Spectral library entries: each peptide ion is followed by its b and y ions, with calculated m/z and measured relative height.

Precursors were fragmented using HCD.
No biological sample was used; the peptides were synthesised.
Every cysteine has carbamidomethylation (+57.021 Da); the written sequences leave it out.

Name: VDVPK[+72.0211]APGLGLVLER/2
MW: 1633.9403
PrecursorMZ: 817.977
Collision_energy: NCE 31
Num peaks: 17
175.119 11 y1
215.103 7 b2
304.162 2 y2
314.171 6 b3
411.224 6 b4
417.246 1 y3
477.293 4 y9(2+)
611.340 5 b5
661.396 42 y12(2+)
682.377 2 b6
686.420 3 y6
710.930 21 y13(2+)
856.525 1 y8
953.578 100 y9
1024.615 36 y10
1224.731 12 y11
1321.784 10 y12

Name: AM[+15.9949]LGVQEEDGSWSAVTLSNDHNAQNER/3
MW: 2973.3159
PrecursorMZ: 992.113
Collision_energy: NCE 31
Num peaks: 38
175.119 61 y1
219.080 100 b2
304.162 15 y2
309.154 2 y5(2+)
332.164 25 b3
366.175 3 y6(2+)
389.185 41 b4
418.204 3 y3
488.254 29 b5
546.263 11 y4
592.756 7 y10(2+)
616.312 4 b6
617.300 15 y5
699.821 11 y12(2+)
731.343 21 y6
745.355 4 b7
749.356 8 y13(2+)
784.874 3 y14(2+)
828.390 23 y15(2+)
868.402 20 y7
874.398 1 b8
921.430 19 y16(2+)
964.946 3 y17(2+)
989.424 1 b9
993.457 53 y18(2+)
1050.970 27 y19(2+)
1097.472 17 y9
1115.491 8 y20(2+)
1180.013 13 y21(2+)
1184.504 27 y10
1244.042 10 y22(2+)
1297.588 22 y11
1322.087 8 y24(2+)
1378.629 4 y25(2+)
1398.636 45 y12
1497.704 8 y13
1568.741 12 y14
1655.773 12 y15

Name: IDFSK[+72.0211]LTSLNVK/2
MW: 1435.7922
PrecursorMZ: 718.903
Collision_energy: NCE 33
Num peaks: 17
147.113 48 y1
229.118 75 b2
246.181 11 y2
360.224 33 y3
376.187 11 b3
463.219 9 b4
473.308 14 y4
487.798 6 y8(2+)
560.340 43 y5
661.388 99 y6
663.335 20 b5
774.472 100 y7
776.419 10 b6
974.588 43 y8
1061.620 60 y9
1208.688 24 y10
1323.715 25 y11

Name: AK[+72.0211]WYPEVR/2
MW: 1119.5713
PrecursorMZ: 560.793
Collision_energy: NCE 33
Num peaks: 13
175.119 10 y1
250.645 1 y4(2+)
272.160 39 b2
274.187 20 y2
403.230 2 y3
458.240 9 b3
500.283 39 y4
525.274 1 y7(2+)
621.303 1 b4
663.346 37 y5
718.356 1 b5
849.425 100 y6
1049.542 1 y7

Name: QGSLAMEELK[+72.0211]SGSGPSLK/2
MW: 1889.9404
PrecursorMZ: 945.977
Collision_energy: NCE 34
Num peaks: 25
147.113 12 y1
186.087 21 b2
260.197 8 y2
273.119 28 b3
347.229 4 y3
386.203 7 b4
444.282 27 y4
457.241 7 b5
501.303 37 y5
588.281 3 b6
588.335 21 y6
645.357 44 y7
717.324 2 b7
732.389 100 y8
816.383 2 b16(2+)
846.366 4 b8
932.505 54 y9
959.450 3 b9
1045.589 39 y10
1174.631 43 y11
1303.674 67 y12
1434.714 58 y13
1505.752 40 y14
1618.836 8 y15
1705.868 3 y16

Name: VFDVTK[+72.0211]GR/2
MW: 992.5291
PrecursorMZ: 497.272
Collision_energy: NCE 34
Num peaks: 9
175.119 23 y1
232.140 6 y2
247.144 10 b2
362.171 11 b3
432.257 9 y3
533.304 33 y4
632.373 37 y5
747.400 100 y6
894.468 32 y7